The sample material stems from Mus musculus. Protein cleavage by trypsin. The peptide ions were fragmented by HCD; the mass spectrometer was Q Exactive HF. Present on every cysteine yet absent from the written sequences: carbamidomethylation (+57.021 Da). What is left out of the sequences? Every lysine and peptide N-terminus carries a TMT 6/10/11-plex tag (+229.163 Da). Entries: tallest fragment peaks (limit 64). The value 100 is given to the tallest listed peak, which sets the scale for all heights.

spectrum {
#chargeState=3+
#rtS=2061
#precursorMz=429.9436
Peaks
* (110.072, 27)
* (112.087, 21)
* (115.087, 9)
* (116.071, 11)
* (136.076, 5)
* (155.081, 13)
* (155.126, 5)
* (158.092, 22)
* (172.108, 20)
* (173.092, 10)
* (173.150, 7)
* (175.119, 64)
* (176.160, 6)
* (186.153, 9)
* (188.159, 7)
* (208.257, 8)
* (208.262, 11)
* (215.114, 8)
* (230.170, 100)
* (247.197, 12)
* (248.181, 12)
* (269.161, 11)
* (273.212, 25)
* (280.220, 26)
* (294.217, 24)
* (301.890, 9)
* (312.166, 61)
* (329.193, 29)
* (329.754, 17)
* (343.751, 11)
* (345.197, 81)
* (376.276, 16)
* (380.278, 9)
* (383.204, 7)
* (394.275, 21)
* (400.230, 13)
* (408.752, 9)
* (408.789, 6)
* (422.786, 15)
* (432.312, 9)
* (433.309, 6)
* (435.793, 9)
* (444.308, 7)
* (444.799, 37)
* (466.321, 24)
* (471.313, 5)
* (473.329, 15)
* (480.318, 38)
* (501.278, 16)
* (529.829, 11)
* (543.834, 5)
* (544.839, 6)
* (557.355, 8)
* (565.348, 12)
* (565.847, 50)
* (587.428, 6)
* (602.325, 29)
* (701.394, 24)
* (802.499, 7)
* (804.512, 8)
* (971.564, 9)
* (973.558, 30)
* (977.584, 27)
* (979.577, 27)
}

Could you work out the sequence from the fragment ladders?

The precursor at m/z 429.9436, charge 3+, has a neutral mass of 1286.809 Da.

y series | from C-terminus | start H2O + H+ (19.018):
y1 175.119: +156.101 = R
y3 329.193: +154.074 = possibly G + P (order not shown)
y4 400.230: +71.037 = A
y5 501.278: +101.048 = T
y6 602.325: +101.047 = T
y7 701.394: +99.069 = V
The gap from the last y ion to the whole peptide (MH+) is 586.42, which corresponds to K(+229.16) with the terminal +229.16

These steps get as far as KVTTA[154.074]R, leaving the gaps open.

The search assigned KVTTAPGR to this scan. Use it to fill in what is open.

The gap of 154.074 is PG, calculated 154.074.
Its calculated mass is 1286.808 Da, and the precursor gives 1286.809.

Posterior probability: 99%
Identified fragments: 112.087 is imm(R-NH3) | 158.092 is y_1-NH3 | 175.119 is y_1 | 215.114 is y_2-NH3 | 230.170 is cleaved tag | 294.217 is b_1^2+ | 312.166 is y_3-NH3 | 329.193 is y_3 | 343.751 is b_2^2+ | 383.204 is y_4-NH3 | 394.275 is b_3^2+ | 400.230 is y_4 | 435.793 is b_4-H2O^2+ | 444.799 is b_4^2+ | 471.313 is b_5-H2O^2+ | 480.318 is b_5^2+ | 501.278 is y_5 | 557.355 is b_7^2+ | 587.428 is b_1 | 602.325 is y_6 | 701.394 is y_7